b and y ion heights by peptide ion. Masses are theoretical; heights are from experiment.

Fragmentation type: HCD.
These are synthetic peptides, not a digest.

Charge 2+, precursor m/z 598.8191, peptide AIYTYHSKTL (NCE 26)
x 132.102, h 0.06, annotation y1
x 185.128, h 0.52, annotation b2
x 233.150, h 0.33, annotation y2
x 348.192, h 0.14, annotation b3
x 361.245, h 0.05, annotation y3
x 374.703, h 0.03, annotation y6 2+
x 425.227, h 0.07, annotation y7 2+
x 448.277, h 0.15, annotation y4
x 449.239, h 0.09, annotation b4
x 482.748, h 0.03, annotation b8 2+
x 506.759, h 1.00, annotation y8 2+
x 533.272, h 0.31, annotation b9 2+
x 563.301, h 0.13, annotation y9 2+
x 585.336, h 0.26, annotation y5
x 612.303, h 0.02, annotation b5
x 748.399, h 0.22, annotation y6
x 749.362, h 0.12, annotation b6
x 836.394, h 0.05, annotation b7
x 849.446, h 0.38, annotation y7
x 964.489, h 0.24, annotation b8
x 1012.510, h 0.86, annotation y8
x 1065.536, h 0.02, annotation b9

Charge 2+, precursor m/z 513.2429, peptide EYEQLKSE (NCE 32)
x 148.060, h 0.32, annotation y1
x 235.092, h 0.33, annotation y2
x 293.113, h 0.15, annotation b2
x 363.187, h 1.00, annotation y3
x 476.271, h 0.48, annotation y4
x 604.330, h 0.21, annotation y5
x 733.373, h 0.28, annotation y6

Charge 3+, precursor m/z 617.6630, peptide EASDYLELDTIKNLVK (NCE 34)
x 147.113, h 1.00, annotation y1
x 201.087, h 0.22, annotation b2
x 246.181, h 0.22, annotation y2
x 408.271, h 0.13, annotation y7 2+
x 465.785, h 0.16, annotation y8 2+
x 473.308, h 0.19, annotation y4
x 522.327, h 0.37, annotation y9 2+
x 586.848, h 0.84, annotation y10 2+
x 601.403, h 0.27, annotation y5
x 643.390, h 0.84, annotation y11 2+
x 714.487, h 0.15, annotation y6
x 724.922, h 0.48, annotation y12 2+
x 782.435, h 0.14, annotation y13 2+
x 815.535, h 0.23, annotation y7
x 825.951, h 0.22, annotation y14 2+
x 861.470, h 0.08, annotation y15 2+
x 930.562, h 0.44, annotation y8
x 1043.646, h 0.35, annotation y9
x 1172.688, h 0.24, annotation y10

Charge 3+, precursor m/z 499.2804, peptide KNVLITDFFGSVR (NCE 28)
x 175.119, h 0.02, annotation y1
x 274.187, h 0.02, annotation y2
x 283.158, h 0.14, annotation y5 2+
x 284.694, h 0.01, annotation b5 2+
x 335.218, h 0.02, annotation b6 2+
x 342.214, h 0.03, annotation b3
x 356.692, h 0.07, annotation y6 2+
x 361.219, h 0.07, annotation y3
x 392.732, h 0.01, annotation b7 2+
x 418.241, h 1.00, annotation y4
x 455.298, h 0.16, annotation b4
x 464.730, h 0.02, annotation y8 2+
x 565.309, h 0.59, annotation y5
x 568.382, h 0.25, annotation b5
x 669.429, h 0.05, annotation b6
x 712.378, h 0.15, annotation y6
x 784.456, h 0.41, annotation b7
x 827.405, h 0.10, annotation y7
x 928.452, h 0.04, annotation y8
x 931.525, h 0.22, annotation b8

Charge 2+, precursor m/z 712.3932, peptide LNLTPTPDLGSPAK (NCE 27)
x 228.134, h 0.38, annotation b2
x 315.203, h 0.03, annotation y3
x 341.218, h 0.17, annotation b3
x 392.714, h 0.01, annotation y8 2+
x 442.266, h 0.17, annotation b4
x 459.256, h 0.02, annotation y5
x 491.764, h 0.08, annotation y10 2+
x 542.288, h 0.05, annotation y11 2+
x 572.340, h 0.04, annotation y6
x 784.420, h 0.13, annotation y8
x 885.468, h 0.03, annotation y9
x 965.530, h 0.01, annotation b9
x 982.520, h 1.00, annotation y10
x 1083.568, h 0.20, annotation y11
x 1196.652, h 0.09, annotation y12

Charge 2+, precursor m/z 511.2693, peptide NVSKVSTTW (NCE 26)
x 205.097, h 0.32, annotation y1
x 214.119, h 0.25, annotation b2
x 306.145, h 0.12, annotation y2
x 407.193, h 0.01, annotation y3
x 454.248, h 0.02, annotation y8 2+
x 528.314, h 0.02, annotation b5
x 593.293, h 0.01, annotation y5
x 615.346, h 0.02, annotation b6
x 716.394, h 0.04, annotation b7
x 721.388, h 0.05, annotation y6
x 808.420, h 1.00, annotation y7
x 817.441, h 0.13, annotation b8
x 907.488, h 0.02, annotation y8

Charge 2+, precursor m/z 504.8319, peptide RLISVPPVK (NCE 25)
x 147.113, h 0.44, annotation y1
x 270.192, h 0.01, annotation b2
x 333.719, h 0.64, annotation b6 2+
x 343.234, h 0.10, annotation y3
x 382.245, h 0.24, annotation b7 2+
x 383.277, h 0.02, annotation b3
x 431.779, h 0.03, annotation b8 2+
x 440.287, h 0.61, annotation y4
x 470.309, h 0.03, annotation b4
x 539.355, h 0.02, annotation y5
x 569.377, h 1.00, annotation b5
x 626.387, h 0.01, annotation y6
x 666.430, h 0.07, annotation b6
x 739.471, h 0.01, annotation y7
x 852.555, h 0.03, annotation y8
x 862.551, h 0.59, annotation b8

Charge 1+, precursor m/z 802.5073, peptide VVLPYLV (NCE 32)
x 199.144, h 0.45, annotation b2
x 231.170, h 0.25, annotation y2
x 312.228, h 0.10, annotation b3
x 394.234, h 0.11, annotation y3
x 409.281, h 0.07, annotation b4
x 491.286, h 1.00, annotation y4
x 572.344, h 0.18, annotation b5
x 604.370, h 0.22, annotation y5
x 685.428, h 0.05, annotation b6

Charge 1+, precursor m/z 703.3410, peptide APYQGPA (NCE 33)
x 169.097, h 0.59, annotation b2
x 187.108, h 0.75, annotation y2
x 244.129, h 0.41, annotation y3
x 332.160, h 0.50, annotation b3
x 372.188, h 0.35, annotation y4
x 460.219, h 1.00, annotation b4
x 517.241, h 0.61, annotation b5
x 535.251, h 0.09, annotation y5
x 614.293, h 0.06, annotation b6
x 632.304, h 0.44, annotation y6

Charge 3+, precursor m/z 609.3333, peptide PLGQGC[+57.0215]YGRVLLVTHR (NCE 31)
x 175.119, h 0.08, annotation y1
x 211.144, h 0.12, annotation b2
x 268.166, h 0.04, annotation b3
x 396.224, h 0.02, annotation b4
x 413.226, h 0.02, annotation y3
x 512.294, h 0.02, annotation y4
x 525.830, h 0.01, annotation y9 2+
x 601.311, h 0.02, annotation b11 2+
x 607.362, h 0.02, annotation y10 2+
x 625.378, h 0.03, annotation y5
x 687.377, h 0.03, annotation y11 2+
x 715.888, h 0.18, annotation y12 2+
x 738.462, h 0.02, annotation y6
x 779.917, h 0.09, annotation y13 2+
x 808.428, h 1.00, annotation y14 2+
x 837.531, h 0.01, annotation y7
x 864.970, h 0.36, annotation y15 2+

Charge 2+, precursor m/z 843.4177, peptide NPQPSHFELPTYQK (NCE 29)
x 147.113, h 0.20, annotation y1
x 212.103, h 0.20, annotation b2
x 275.171, h 0.28, annotation y2
x 340.162, h 0.69, annotation b3
x 438.235, h 0.24, annotation y3
x 469.212, h 0.13, annotation b8 2+
x 525.754, h 0.03, annotation b9 2+
x 539.282, h 0.10, annotation y4
x 581.798, h 0.07, annotation y9 2+
x 624.804, h 0.03, annotation b11 2+
x 625.314, h 0.07, annotation y10 2+
x 636.335, h 0.97, annotation y5
x 661.305, h 0.07, annotation b6
x 673.841, h 0.27, annotation y11 2+
x 737.870, h 0.01, annotation y12 2+
x 749.419, h 0.28, annotation y6
x 786.396, h 0.17, annotation y13 2+
x 808.374, h 0.10, annotation b7
x 878.462, h 0.17, annotation y7
x 937.416, h 0.17, annotation b8
x 1025.530, h 0.21, annotation y8
x 1050.500, h 0.37, annotation b9
x 1162.589, h 0.11, annotation y9
x 1248.601, h 0.08, annotation b11
x 1249.621, h 0.14, annotation y10
x 1346.674, h 1.00, annotation y11
x 1411.664, h 0.06, annotation b12